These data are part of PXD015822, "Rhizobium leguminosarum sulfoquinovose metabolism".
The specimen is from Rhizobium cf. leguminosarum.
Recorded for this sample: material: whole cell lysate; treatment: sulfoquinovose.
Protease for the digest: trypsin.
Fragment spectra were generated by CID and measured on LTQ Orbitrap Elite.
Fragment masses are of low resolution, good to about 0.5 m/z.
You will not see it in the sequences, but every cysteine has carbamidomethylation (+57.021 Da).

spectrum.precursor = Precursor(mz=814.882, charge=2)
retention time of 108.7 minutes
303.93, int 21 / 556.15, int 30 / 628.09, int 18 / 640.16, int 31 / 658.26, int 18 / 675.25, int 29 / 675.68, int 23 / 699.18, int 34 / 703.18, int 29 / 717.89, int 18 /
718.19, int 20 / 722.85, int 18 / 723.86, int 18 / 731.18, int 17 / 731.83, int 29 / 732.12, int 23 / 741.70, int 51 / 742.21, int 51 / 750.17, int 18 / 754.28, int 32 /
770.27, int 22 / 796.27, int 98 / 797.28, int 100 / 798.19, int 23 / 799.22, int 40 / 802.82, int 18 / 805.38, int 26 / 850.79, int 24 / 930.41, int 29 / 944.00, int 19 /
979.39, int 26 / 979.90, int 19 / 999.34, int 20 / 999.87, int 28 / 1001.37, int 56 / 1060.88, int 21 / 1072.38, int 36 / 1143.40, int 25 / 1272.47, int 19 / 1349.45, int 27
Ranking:
1. GDLAEAAANLFDYMK	almost certain, 99%
Theoretical neutral mass: 1627.7552 Da
Cleavages seen: 7 of 14
Measured neutral mass: 1627.749 Da
Order taken from the database: G1-A4, N9-L10, D12-K15
Peak labels: 556.15 is y4+ | 703.18 is y5+ +F | 930.41 is y7+ +NL | 1001.37 is y8+ +A | 1072.38 is y9+ +A | 1143.40 is y10+ +A | 1272.47 is y11+ +E | 628.09 is b7+ | 699.18 is b8+ +A | 799.22 is y6-NH3+ | 796.27 is b9-NH3+